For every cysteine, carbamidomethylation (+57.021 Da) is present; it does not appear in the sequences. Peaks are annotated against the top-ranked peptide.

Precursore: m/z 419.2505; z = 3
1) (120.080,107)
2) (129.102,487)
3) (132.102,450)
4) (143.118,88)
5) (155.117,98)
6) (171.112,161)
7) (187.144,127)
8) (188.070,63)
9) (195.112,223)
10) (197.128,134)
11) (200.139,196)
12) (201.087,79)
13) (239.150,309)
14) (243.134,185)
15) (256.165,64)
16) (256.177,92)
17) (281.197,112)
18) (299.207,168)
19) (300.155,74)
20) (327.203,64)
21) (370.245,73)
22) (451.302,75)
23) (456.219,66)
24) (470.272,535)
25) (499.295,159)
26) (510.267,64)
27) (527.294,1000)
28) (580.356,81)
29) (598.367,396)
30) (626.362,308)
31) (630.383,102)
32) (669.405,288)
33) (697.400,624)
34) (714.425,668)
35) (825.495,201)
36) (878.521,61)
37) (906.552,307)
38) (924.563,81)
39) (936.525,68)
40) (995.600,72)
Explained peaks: y1 = 132.10 | y6 = 630.38 | b2 = 256.18 | b4 = 470.27 | b5 = 527.29 | b6 = 626.36 | b7 = 697.40 | b8 = 825.50 | b9 = 924.56 | b10 = 995.60 | y2-H2O = 243.13 | b2-NH3 = 239.15 | b2-NH3++ = 120.08 | b5-NH3 = 510.27 | b9-H2O = 906.55 | a5 = 499.30 | a6 = 598.37 | a7 = 669.41 | int(VA-CO) = 143.12 | int(VA) = 171.11 | int(AK) = 200.14 | int(AE) = 201.09 | int(VAK) = 299.21 | int(VAE) = 300.16 | int(AKVA) = 370.25
Match: VRVDGVAKVAEL (almost certain, 99%)
Modified residues: none | Explained intensity: 72% | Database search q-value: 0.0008 | Taxon: Caenorhabditis elegans

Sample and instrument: The sample comes from Caenorhabditis elegans. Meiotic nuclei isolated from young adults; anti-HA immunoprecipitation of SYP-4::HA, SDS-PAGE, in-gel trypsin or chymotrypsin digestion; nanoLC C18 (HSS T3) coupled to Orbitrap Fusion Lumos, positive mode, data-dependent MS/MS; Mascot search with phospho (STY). Experimental condition: strain: syp-4::ha(ie29); gfp::cosa-1(meIs8); genotype: HA-tagged SYP-4, GFP-tagged COSA-1; material: meiotic nuclei from germline; time: young adult (48 hours after L1); medium: peptone-enriched nematode growth medium with E. coli OP50; treatment: bait: anti-HA antibody (SYP-4::HA); extract: anti-HA immunoprecipitation, in-gel digestion. The protease used was chymotrypsin.